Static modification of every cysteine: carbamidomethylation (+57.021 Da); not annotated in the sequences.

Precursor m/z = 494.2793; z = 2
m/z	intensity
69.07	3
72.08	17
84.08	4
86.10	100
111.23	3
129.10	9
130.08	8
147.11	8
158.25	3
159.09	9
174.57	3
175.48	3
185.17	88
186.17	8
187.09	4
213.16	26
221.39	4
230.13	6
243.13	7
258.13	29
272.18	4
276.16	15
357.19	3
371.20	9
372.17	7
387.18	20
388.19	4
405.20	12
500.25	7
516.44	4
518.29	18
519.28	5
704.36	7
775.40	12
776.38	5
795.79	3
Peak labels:
72.08: immonium V
84.08: immonium K-NH3
86.10: immonium L/I
129.10: y1-H2O
147.11: y1
159.09: immonium W
185.17: a2
213.16: b2
243.13: LE internal
258.13: AW internal
276.16: y2
357.19: VAW internal
387.18: y3-H2O
405.20: y3
500.25: AWLE internal
518.29: y4
704.36: y5
775.40: y6
Proposed peptide: IVAWLEEK (99%)
Formula: C47H74N10O13 | Theoretical neutral mass: 986.5437 Da | Error: +0.4 ppm | Bonds covered: 6 of 7 | Protein match: Leucine--tRNA ligase (leuS, Q97SS0) | Measured neutral mass: 986.544 Da

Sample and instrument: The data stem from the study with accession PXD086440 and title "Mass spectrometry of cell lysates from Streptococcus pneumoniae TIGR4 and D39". The study's record names Streptococcus pneumoniae TIGR4 and Streptococcus pneumoniae D39. Peptides were produced with trypsin as the protease. Instrument: Q Exactive HF.